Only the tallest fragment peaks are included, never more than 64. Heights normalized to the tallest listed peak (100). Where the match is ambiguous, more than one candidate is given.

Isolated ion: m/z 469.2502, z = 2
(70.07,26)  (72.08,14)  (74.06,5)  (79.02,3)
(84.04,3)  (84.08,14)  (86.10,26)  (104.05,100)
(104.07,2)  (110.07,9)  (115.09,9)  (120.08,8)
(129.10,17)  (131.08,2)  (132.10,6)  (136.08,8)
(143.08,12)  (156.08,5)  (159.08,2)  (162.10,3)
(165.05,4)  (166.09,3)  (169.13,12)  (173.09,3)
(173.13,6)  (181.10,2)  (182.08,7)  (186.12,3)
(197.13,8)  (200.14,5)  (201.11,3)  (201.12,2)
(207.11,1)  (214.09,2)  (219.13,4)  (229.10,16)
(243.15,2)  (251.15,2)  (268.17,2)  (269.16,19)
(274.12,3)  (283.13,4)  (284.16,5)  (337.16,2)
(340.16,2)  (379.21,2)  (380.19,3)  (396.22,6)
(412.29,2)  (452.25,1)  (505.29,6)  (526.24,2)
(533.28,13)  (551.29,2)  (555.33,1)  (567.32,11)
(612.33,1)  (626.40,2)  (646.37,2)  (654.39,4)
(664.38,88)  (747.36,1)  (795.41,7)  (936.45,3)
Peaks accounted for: {"132.10": "y1 +L", "269.16": "y2 +H", "567.32": "y5 +VAQ", "664.38": "y6 +P", "795.41": "y7 +M", "143.08": "b2 +AA", "274.12": "b3 +M", "251.15": "y2-18", "379.21": "y3-18", "380.19": "y3-17", "115.09": "a2", "169.13": "internal-PV-28", "197.13": "internal-PV", "201.11": "internal-MP-28", "229.10": "internal-MP", "268.17": "internal-PVA", "337.16": "internal-AQH", "396.22": "internal-PVAQ", "533.28": "internal-PVAQH", "70.07": "immonium P", "72.08": "immonium V", "84.04": "immonium Q-17", "86.10": "immonium L/I", "104.05": "immonium M", "110.07": "immonium H"}
Best candidate: AAMPVAQHL (0.99)
Modifications: none | Molecular formula: C41H68N12O11S | Calculated mass: 936.4851 Da | Share of listed intensity explained: 72% | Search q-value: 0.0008 | Source protein: 2-hydroxyacyl-CoA lyase 2 (ILVBL, A1L0T0) | Measured neutral mass: 936.486 Da | Residues whose order the peaks leave open: V5-Q7

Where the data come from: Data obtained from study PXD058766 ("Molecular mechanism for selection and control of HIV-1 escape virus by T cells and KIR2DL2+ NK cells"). The study's record names Homo sapiens and Human immunodeficiency virus 1. The sample: strain: CD4.221-C*12:02; material: B lymphoblastoid cells; treatment: HIV-1 NL4-3 PolV472A infection; genotype: virus Pol V472A mutant; time: 3 days post infection; extract: HLA class I peptides (W6/32 immunoprecipitation); fraction: odd fraction pool. Proteolytic digestion was not part of the sample preparation. Instrument for these spectra: Q Exactive HF.